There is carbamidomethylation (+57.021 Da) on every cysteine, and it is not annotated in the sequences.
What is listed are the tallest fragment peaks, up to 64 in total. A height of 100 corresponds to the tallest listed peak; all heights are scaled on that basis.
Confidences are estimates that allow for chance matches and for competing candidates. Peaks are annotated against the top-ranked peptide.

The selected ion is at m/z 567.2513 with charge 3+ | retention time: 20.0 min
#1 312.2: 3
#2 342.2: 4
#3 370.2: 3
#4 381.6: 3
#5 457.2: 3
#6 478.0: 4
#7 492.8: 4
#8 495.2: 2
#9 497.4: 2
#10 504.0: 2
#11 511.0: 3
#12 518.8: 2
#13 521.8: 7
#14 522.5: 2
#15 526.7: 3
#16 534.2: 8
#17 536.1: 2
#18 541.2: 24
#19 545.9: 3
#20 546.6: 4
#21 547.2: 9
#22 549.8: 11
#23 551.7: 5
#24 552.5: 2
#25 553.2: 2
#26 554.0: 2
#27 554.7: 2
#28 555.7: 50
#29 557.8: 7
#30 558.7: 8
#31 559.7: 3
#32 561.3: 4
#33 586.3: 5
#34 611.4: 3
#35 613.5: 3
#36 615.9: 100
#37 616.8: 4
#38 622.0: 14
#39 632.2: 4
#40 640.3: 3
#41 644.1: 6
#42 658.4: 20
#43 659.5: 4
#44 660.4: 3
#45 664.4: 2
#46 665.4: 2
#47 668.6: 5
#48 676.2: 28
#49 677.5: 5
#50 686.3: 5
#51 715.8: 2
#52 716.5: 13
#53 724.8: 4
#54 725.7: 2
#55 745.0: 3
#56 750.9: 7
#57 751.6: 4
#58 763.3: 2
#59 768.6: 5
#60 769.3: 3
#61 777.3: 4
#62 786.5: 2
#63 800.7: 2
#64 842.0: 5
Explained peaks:
| m/z | ion |
|---|---|
| 676.2 | y6 |
| 658.4 | b6 or y6-H2O |
| 622.0 | y11++ |
| 763.3 | y7 |
Proposed peptide: QAEEAEEQSNTNLSK + a sodium ion in place of a proton (+21.982 Da) (site open), probability 90%
Protein's organism: Mus musculus

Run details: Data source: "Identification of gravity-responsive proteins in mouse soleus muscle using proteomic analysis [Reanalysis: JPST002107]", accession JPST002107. Sample species: Mus musculus. Conditions of this sample: strain: C57BL/6J; material: soleus muscle; treatment: hindlimb unloading. Protein digestion was performed with trypsin. The spectra were recorded on LTQ Orbitrap Elite. The fragment scans are low resolution (about ±0.5 m/z).